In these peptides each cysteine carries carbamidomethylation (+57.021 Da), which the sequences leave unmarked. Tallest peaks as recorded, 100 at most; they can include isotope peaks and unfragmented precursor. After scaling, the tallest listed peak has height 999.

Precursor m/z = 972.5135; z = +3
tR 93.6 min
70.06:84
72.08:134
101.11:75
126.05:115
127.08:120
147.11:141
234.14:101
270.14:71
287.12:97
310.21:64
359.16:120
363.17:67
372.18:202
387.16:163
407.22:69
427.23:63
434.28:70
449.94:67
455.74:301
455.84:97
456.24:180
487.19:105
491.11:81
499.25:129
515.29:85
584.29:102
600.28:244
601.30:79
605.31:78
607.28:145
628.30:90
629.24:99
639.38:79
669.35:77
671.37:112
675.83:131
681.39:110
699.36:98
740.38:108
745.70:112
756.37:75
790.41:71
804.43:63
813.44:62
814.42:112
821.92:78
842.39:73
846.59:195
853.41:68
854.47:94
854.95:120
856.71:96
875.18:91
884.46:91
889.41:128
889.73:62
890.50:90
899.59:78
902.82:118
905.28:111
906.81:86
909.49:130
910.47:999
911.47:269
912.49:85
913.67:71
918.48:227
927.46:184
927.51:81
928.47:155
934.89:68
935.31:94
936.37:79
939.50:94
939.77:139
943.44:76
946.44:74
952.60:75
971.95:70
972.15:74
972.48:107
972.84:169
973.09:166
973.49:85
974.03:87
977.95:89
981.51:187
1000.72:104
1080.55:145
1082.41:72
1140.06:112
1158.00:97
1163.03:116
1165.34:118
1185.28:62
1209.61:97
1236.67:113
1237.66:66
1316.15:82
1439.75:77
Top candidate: AAVAWEAGK(+43.01)PLVIEEVEVAPPQANEVR, weak, 40%; or something unlisted, weak, 60%
Neutral mass: 2914.519 Da
Identified fragments:
mz,ion
407.22,y7++
910.47,y8+
455.74,y8++
981.51,y9+
1209.61,y11+
605.31,y11++
628.30,b6+
699.36,b7+
756.37,b8+
927.46,b9+
1236.67,b12+
804.43,b15++
918.48,b17++
499.25,y4-H2O+
909.49,b17-H2O++
372.18,internal IEE
70.06,Imm-P
72.08,Imm-V
911.47,y8+ 13C
1237.66,b12+ 13C

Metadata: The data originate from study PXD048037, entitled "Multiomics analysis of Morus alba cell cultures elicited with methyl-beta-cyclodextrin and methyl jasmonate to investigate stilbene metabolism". Taxon: Morus alba. Experimental condition: material: suspension culture cells; extract: total protein, phenol extraction, tryptic digest. Digest: trypsin. Mass spectrometer 6550 iFunnel Q-TOF LC/MS, fragmentation CID.